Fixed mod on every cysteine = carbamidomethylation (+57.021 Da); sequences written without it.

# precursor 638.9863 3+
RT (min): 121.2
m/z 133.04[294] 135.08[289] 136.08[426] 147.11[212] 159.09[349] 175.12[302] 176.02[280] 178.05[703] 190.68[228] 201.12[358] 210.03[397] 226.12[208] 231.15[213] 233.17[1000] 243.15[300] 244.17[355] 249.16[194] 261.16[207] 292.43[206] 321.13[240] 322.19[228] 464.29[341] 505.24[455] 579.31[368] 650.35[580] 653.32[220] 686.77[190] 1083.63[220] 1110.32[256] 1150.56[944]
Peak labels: 147.11 y1; 464.29 y4; 579.31 y5; 650.35 y6; 1150.56 y11; 261.16 b2; 243.15 b2-18; 233.17 a2; 505.24 internal FDNK; 133.04 imm(C(cam))
Candidates:
  IFDNKFPGCSVAN(deam)GLFK, 90%
Mods: deamidation on N13
Chemical formula: C88H131N21O25S
Theoretical neutral mass: 1913.9346 Da
Precursor mass error: +1.3 ppm
Explained intensity: 45%
Bond coverage: 6 of 16
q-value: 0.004
Species: Leishmania tarentolae
Residues the ladder does not order: I1-F2, D3-F6, P7-V11, G14-F16

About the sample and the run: The study covers Leishmania tarentolae and Trypanosoma cruzi cruzi. Digest: trypsin. MS used: Q Exactive.